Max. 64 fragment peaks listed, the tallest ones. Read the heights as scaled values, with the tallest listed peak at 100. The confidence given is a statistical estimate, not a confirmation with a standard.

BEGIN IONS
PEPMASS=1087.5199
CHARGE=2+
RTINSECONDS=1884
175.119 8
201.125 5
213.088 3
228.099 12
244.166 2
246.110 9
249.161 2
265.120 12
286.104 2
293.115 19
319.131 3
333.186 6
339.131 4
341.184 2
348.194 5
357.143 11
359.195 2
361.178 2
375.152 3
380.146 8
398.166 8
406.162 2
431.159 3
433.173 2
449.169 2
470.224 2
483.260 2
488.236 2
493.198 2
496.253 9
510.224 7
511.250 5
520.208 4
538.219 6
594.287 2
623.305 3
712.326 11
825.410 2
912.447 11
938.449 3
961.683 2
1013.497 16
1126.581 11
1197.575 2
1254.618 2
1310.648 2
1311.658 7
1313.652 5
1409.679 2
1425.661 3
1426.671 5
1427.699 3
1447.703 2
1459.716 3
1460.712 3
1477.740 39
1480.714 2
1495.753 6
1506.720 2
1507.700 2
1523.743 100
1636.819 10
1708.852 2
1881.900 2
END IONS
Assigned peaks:
| m/z | ion |
|---|---|
| 175.119 | y1 |
| 333.186 | y3 |
| 496.253 | y4 |
| 712.326 | y6 |
| 825.410 | y7 |
| 912.447 | y8 |
| 1013.497 | y9 |
| 1126.581 | y10 |
| 1254.618 | y11 |
| 1311.658 | y12 |
| 1426.671 | y13 |
| 1523.743 | y14 |
| 1636.819 | y15 |
| 1881.900 | y18 |
| 293.115 | b2 |
| 380.146 | b3 |
| 538.219 | b5 |
| 1409.679 | y13-NH3 |
| 1506.720 | y14-NH3 |
| 449.169 | b4-H2O |
| 520.208 | b5-H2O |
| 265.120 | a2 |
| 510.224 | a5 |
| 201.125 | int(SL) |
| 213.088 | int(PS[+27.9949]) |
| 228.099 | int(SSA-H2O) |
| 246.110 | int(SSA) |
| 359.195 | int(SSAL) |
| 375.152 | int(ESSA) |
| 398.166 | int(PS[+27.9949]GQ) |
| 511.250 | int(PS[+27.9949]GQL) |
Assignment: YESSALPS[+27.9949]GQLTSLSEYASR (good, 90%)
Mods: formylation on S8
Formula: C93H144N24O36
Calculated mass: 2173.0175 Da
Precursor mass error: +3.6 ppm
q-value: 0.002
From protein: Heat shock protein 75 kDa, mitochondrial (TRAP1, Q12931)
Location: 470-489
Protein's organism: Homo sapiens
Observed mass: 2173.025 Da

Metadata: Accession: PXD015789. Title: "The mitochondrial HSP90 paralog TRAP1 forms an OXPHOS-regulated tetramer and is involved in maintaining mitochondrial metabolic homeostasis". Biological source: Homo sapiens. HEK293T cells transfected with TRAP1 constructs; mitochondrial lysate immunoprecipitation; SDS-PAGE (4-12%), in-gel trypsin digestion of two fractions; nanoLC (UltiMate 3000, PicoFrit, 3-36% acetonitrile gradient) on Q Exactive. Proteins were subjected to digestion with trypsin. Acquired on Q Exactive with HCD.